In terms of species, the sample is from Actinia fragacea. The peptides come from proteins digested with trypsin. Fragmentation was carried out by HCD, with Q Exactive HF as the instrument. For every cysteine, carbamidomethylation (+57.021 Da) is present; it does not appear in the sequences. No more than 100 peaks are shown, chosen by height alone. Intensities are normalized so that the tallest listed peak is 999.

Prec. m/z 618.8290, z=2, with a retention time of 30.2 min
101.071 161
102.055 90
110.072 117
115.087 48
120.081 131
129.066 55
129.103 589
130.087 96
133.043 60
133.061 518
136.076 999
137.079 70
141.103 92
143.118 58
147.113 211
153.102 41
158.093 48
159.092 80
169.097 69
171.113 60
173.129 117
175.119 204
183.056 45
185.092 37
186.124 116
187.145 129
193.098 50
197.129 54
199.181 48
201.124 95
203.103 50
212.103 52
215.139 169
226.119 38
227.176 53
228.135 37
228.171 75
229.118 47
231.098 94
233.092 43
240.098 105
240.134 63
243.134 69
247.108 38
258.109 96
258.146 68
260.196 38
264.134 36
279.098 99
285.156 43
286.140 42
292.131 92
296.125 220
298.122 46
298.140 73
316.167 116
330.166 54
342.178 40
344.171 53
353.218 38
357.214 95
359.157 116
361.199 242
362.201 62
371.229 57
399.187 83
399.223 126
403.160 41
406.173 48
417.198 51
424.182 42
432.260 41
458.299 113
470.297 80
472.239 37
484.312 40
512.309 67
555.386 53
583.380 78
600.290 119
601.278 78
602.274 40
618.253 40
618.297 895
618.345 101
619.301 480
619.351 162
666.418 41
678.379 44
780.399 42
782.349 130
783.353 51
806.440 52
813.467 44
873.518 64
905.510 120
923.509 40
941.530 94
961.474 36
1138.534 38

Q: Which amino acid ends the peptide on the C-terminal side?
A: Asparagine, i.e. N.

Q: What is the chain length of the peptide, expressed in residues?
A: The peptide is 10 residues long.

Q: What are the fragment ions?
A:
* 133.06 = y1 +N
* 296.13 = y2 +Y
* 424.18 = y3 +Q
* 228.17 = b2 +VK
* 357.21 = b3 +E
* 470.30 = b4 +I
* 583.38 = b5 +L
* 813.47 = b7 +TE
* 941.53 = b8 +Q
* 279.10 = y2-NH3
* 406.17 = y3-H2O
* 666.42 = b6-H2O
* 555.39 = a5
* 353.22 = internal KEI-H2O
* 359.16 = internal TEQ
* 371.23 = internal KEI
* 472.24 = internal LTEQ
* 484.31 = internal KEIL
* 101.07 = imm(Q)
* 102.06 = imm(E)
* 136.08 = imm(Y)
* 137.08 = imm(Y) M+1

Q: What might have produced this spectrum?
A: VKEILTEQYN
Assignment confidence: 99%
Close rivals: none close

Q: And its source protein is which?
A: Protein/nucleic acid deglycase DJ-1-like (LOC116308103, A0A6P8J3W3, Actinia tenebrosa), residues 90 to 99.

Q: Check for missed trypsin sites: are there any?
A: 1 in total, after K2.